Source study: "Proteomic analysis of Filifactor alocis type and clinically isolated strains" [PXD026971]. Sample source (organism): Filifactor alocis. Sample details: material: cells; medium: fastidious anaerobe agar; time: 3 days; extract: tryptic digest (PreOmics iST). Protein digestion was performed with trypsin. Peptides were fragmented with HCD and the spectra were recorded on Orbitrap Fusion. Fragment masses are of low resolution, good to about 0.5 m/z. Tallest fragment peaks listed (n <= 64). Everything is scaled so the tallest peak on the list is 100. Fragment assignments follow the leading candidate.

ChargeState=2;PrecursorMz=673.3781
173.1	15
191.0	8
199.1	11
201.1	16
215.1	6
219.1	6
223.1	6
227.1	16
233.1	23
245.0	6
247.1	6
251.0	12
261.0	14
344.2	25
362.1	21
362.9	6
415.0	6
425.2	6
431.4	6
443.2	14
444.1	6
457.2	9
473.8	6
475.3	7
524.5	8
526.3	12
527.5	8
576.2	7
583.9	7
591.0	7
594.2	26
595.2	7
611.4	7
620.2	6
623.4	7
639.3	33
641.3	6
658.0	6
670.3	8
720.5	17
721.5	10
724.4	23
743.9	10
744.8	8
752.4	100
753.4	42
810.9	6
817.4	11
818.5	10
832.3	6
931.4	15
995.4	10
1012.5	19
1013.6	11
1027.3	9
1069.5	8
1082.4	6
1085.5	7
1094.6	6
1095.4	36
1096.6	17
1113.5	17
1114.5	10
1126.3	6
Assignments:
y2: 233.1
b5: 526.3
y5-H2O: 576.2
y5: 594.2
y5 iso1: 595.2
b6: 639.3
b7: 752.4
b7 iso1: 753.4
b9-NH3: 995.4
b9: 1012.5
b9 iso1: 1013.6
b10: 1113.5
b10 iso1: 1114.5
Rank 1: ARNIALLPYTVD
Confidence in the match: 0.99
Modifications: none; Monoisotopic mass: 1344.7402 Da; Precursor mass error: +1.1 ppm; Source protein: Small ribosomal subunit protein bS18 (rpsR, D6GSZ9); Organism: Filifactor alocis